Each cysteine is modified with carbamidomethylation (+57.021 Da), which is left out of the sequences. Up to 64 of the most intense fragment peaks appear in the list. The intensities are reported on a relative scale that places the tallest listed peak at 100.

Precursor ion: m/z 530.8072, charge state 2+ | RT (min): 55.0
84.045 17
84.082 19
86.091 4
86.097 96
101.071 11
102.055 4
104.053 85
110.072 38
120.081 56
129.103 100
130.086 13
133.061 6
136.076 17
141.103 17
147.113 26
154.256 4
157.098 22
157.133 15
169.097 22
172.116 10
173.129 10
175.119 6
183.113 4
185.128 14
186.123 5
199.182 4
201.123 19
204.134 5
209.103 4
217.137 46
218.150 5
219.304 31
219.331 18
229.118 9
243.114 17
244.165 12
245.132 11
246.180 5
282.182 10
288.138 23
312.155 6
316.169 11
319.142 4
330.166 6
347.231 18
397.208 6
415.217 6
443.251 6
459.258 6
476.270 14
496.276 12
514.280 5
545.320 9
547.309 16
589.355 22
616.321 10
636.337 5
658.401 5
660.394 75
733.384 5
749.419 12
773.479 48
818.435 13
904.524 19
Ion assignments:
m/z 129.103: a2
m/z 86.097: imm L/I
m/z 104.053: imm M
m/z 660.394: y6
m/z 773.479: y7
m/z 217.137: int. ML-CO
m/z 147.113: y1
m/z 288.138: b3
m/z 589.355: y5
m/z 157.098: b2
m/z 201.123: int. TV
m/z 84.082: imm K-NH3
m/z 904.524: y8
m/z 347.231: y3
m/z 84.045: imm E-H2O
m/z 157.133: int. LA-CO
m/z 476.270: y4
m/z 185.128: int. LA
m/z 130.086: y1-NH3
m/z 316.169: int. MLA
m/z 245.132: int. ML
m/z 173.129: int. TV-CO
m/z 312.155: int. ETV-H2O
m/z 415.217: int. AIET
m/z 330.166: int. ETV
m/z 443.251: int. IETV
m/z 246.180: y2
m/z 183.113: int. TV-H2O
m/z 102.055: imm E
Best hit: GVMLAIETVK (confidence 99%)
Elemental formula: C47H85N11O14S
Calculated mass: 1059.5998 Da
Share of listed intensity explained: 64%
Bond coverage: 8 of 9
Protein's organism: Drosophila melanogaster

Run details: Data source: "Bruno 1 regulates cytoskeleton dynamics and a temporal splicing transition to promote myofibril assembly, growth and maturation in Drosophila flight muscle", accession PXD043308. Species of origin: Drosophila melanogaster. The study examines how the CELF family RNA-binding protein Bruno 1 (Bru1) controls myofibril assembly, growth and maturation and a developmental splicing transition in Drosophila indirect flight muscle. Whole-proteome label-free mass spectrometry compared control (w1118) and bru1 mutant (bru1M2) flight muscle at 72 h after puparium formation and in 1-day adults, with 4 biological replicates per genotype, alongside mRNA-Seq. Recorded for this sample: material: flight muscle. Protein cleavage by trypsin. Peptides were fragmented with HCD and the spectra were recorded on Q Exactive HF.